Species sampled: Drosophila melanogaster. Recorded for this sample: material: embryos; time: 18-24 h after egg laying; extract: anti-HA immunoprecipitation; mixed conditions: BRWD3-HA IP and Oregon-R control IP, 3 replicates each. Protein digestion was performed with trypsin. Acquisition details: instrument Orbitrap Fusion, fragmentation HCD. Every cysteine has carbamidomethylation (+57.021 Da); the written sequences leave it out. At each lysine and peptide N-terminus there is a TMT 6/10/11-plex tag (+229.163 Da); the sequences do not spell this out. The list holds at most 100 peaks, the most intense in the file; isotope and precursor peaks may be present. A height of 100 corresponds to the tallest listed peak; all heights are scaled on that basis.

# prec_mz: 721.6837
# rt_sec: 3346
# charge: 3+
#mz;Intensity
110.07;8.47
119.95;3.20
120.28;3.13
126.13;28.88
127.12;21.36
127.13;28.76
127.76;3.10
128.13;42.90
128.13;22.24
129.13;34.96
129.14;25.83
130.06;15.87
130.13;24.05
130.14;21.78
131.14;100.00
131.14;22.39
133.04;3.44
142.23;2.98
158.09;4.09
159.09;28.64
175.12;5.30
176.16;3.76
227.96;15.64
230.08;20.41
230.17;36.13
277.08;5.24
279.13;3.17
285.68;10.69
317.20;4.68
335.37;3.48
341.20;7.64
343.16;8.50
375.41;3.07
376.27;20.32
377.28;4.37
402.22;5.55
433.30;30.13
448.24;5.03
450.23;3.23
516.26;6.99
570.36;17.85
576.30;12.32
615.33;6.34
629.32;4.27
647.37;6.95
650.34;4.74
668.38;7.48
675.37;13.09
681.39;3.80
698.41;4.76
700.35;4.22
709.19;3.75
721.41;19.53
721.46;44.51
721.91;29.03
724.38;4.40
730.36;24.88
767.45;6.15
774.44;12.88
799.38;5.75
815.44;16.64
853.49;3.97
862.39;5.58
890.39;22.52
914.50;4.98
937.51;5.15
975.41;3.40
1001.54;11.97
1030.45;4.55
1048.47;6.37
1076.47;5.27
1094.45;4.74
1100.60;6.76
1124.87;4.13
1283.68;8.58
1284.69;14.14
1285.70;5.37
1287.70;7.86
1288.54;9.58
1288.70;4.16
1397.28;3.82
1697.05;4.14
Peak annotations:
131.14: tag reporter
128.13: tag reporter
230.17: cleaved tag
129.13: tag reporter
433.30: y2
126.13: tag reporter
127.13: tag reporter
159.09: immonium W
129.14: tag reporter
730.36: b5
130.13: tag reporter
890.39: b6
131.14: tag reporter
128.13: tag reporter
130.14: tag reporter
127.12: tag reporter
376.27: y1
570.36: y3
285.68: y3^2
1288.54: b9-64
110.07: immonium H
341.20: y4-17^2
516.26: b3
1048.47: a7
615.33: b4
862.39: a6
402.22: b2
1076.47: b7
698.41: y4
377.28: y1 M+1
700.35: precursor-64^3
681.39: y4-17
133.04: immonium C(cam)
First choice: GDNVDCWM[+15.9949]EIQHGK (confident)
Modifications: oxidation on M8
Error: +0.1 ppm
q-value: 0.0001
Taxon: Drosophila melanogaster
Precursor neutral mass: 2162.029 Da